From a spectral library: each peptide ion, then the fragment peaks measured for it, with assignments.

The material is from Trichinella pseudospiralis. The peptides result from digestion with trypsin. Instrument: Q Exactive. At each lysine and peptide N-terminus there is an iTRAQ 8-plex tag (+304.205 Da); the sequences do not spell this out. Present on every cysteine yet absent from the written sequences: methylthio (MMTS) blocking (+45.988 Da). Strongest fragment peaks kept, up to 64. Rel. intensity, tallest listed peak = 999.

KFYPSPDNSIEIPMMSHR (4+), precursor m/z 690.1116
102.06:74 imm E
110.07:179 imm H
136.08:54 imm Y
141.09:53
143.10:35
145.10:49
147.11:75
153.10:108
163.10:37
163.11:38
173.13:37
175.12:260 y1
185.09:45 int. PS
201.10:105 int. PM-CO
201.18:136
202.08:39 int. NS
203.18:69
213.09:65 int. PD
215.14:60 int. IE-CO
219.19:109
221.19:73
225.10:56 int. SH
229.10:87 int. PM
243.13:46 int. IE
252.14:41
295.15:51 y2-NH3
305.21:54 tag ion
327.13:137 int. PDN
369.26:204 b1^2+
379.67:187 y6^2+
396.15:84
399.21:56 y3
414.16:87 int. SPDN
428.79:67
442.79:205 b2^2+
451.31:45
510.32:242
511.21:36 int. PSPDN
523.82:49
524.32:492 b3^2+
530.25:162 y4
543.29:40
548.96:100
580.23:49
607.35:135 b5-H2O^2+
616.36:248 b5^2+
661.29:158 y5
722.40:247 b7^2+
737.50:81 b1
741.31:106 y6-NH3
758.34:999 y6
779.43:173 b8^2+
808.94:71
813.94:254 b9-H2O^2+
822.94:260 b9^2+
870.47:37 b10-H2O^2+
871.42:136 y7
884.58:82 b2
944.00:48 b11^2+
1000.46:197 y8
1004.49:37
1019.65:43 a3
1047.64:126 b3
1231.72:43 b5
Assignment confidence: confident

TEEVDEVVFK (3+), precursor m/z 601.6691
102.05:282 imm E
103.30:22
129.10:35
130.05:44
130.09:27
141.09:126
143.11:119
145.10:116
147.11:153
163.11:31
171.15:45
183.11:26
185.05:45
201.12:34
201.18:320
203.18:341
211.11:26
215.10:84 int. VD
215.12:26
217.08:26
219.15:123
219.19:290
221.19:297
233.13:78
245.08:296 int. DE
299.69:26 y2^2+
305.21:134 tag ion
344.14:49 int. EVD
362.23:30
378.19:35
380.20:34
385.57:28
388.24:89
406.26:174 b1
450.31:36
451.31:766 y1
517.29:27 b2-H2O
535.30:259 b2
598.38:999 y2
636.35:46 a3
646.33:37 b3-H2O
664.34:753 b3
697.45:357 y3
763.41:274 b4
780.43:29
860.41:35 b5-H2O
878.43:722 b5
979.49:103 a6
989.47:31 b6-H2O
1007.48:945 b6
1078.55:38 a7
1106.55:208 b7
1107.54:161
Assignment confidence: confident

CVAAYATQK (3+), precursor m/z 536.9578
101.07:31 imm Q
102.06:63
129.10:69
136.08:999 imm Y
141.09:121
141.10:28
143.10:105
145.10:157
145.11:47
147.11:177
153.11:32
159.10:36
163.11:73
185.16:32
199.07:75
201.18:274
203.18:237
207.11:85 int. AY-CO
219.19:235
221.19:195
235.11:59 int. AY
281.18:68
286.10:102
299.06:146
301.67:32
305.21:141
312.66:78
374.23:121
404.28:74
409.71:34
426.21:33 a1
434.25:290
450.31:36
451.31:807 y1
454.20:223 b1
525.28:35 a2
533.32:237
550.38:376
553.27:314 b2
557.32:36
562.35:121 y2-NH3
579.37:68 y2
596.32:33 a3
602.35:37
620.35:105
624.31:520 b3
626.31:69
663.47:168
670.40:59
680.41:110
695.35:527 b4
731.38:32
749.39:164
751.45:57 y4
765.95:96
769.47:66
770.40:35
818.42:371
836.42:253
858.41:91 b5
921.50:33
931.50:110
949.51:93
1531.88:28
Assignment confidence: confident

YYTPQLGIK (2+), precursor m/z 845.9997
101.07:56 imm Q
102.99:59
103.09:69
103.81:53
110.07:100
126.05:928
129.10:60
136.08:224 imm Y
138.05:999
141.09:313
141.10:96
143.10:316
144.06:215
145.10:501
145.11:81
147.11:384
159.10:221
161.11:87
162.09:72
163.10:129
163.11:210
168.06:252
186.07:333
201.18:722
203.18:636
204.09:998
219.19:481
221.19:279
226.12:194
233.13:69
304.22:70
305.21:417 tag ion
396.22:74 int. PQLG
404.28:196
418.29:210
440.28:199 a1
451.31:598 y1
468.27:865 b1
505.31:70
510.31:69
603.33:114 a2
621.41:275 y3
631.33:551 b2
655.41:176
688.35:87
704.46:84
714.37:187 b3-H2O
732.38:365 b3
734.50:91 y4
957.50:97 b5
959.61:455 y6
1011.54:76
1060.65:85 y7
1071.57:73
1127.60:167 b7
1386.77:284
1387.75:83
1414.70:88
Assignment confidence: confident